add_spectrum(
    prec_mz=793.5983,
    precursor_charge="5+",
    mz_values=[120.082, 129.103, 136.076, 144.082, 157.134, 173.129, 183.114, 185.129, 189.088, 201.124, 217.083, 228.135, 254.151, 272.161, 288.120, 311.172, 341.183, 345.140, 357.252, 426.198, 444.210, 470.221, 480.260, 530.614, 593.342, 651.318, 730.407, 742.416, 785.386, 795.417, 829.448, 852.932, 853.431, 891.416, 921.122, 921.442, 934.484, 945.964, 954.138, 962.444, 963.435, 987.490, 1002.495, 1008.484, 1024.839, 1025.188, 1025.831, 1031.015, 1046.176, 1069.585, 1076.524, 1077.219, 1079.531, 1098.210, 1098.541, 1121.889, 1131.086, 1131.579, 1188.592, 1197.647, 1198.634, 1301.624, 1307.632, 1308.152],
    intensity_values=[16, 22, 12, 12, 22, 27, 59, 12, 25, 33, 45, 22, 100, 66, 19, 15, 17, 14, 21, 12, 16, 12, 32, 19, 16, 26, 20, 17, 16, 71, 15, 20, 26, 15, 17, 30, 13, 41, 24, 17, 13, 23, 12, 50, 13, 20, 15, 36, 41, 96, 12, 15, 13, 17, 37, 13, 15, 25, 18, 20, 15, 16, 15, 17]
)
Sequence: ISALSEAGVIYVM[Oxidation]THDSIGLGEDGPTHQPIEHIASFR [99%]
Molecular formula: C174H271N47O57S; Precursor error: +2.0 ppm; Measured neutral mass: 3962.955 Da; Stretches of unproven order: I1-S2, L4-E6, G8-V9, T14-H15, S17-I18, G21-E22, G24-H27, P29-E31, A34-R37
Ions assigned:
254.151: b3-H2O
1069.585: y9
795.417: y14++
272.161: b3
183.114: b2-H2O
1008.484: y27+++
217.083: int(SE)
945.964: y17++
1046.176: y28+++
1098.541: y30+++ M+1
1031.015: y19++
201.124: b2
480.260: y4
173.129: a2
853.431: y15++ M+1
189.088: int(SE-CO)
1131.579: y21++ M+1
954.138: y26+++
228.135: int(AGV)
157.134: int(AL-CO)
1197.647: y10
730.407: y6
852.932: y15++
530.614: y14+++
288.120: int(SEA)
1188.592: y22++
1098.210: y30+++
921.122: y25+++
120.082: imm F
593.342: y5
1131.086: y21++
1307.632: y24++
345.140: int(SEAG)
1121.889: y31+++
185.129: int(AL)
1002.495: y18++
136.076: imm Y

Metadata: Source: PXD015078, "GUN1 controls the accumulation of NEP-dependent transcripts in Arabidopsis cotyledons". The origin of the sample is Arabidopsis thaliana. Conditions of this sample: strain: Col-0; genotype: wild type; material: seedlings (cotyledons); treatment: none (no lincomycin); time: 6 days after sowing; extract: soluble protein fraction. Protease used: trypsin. MS used: Q Exactive.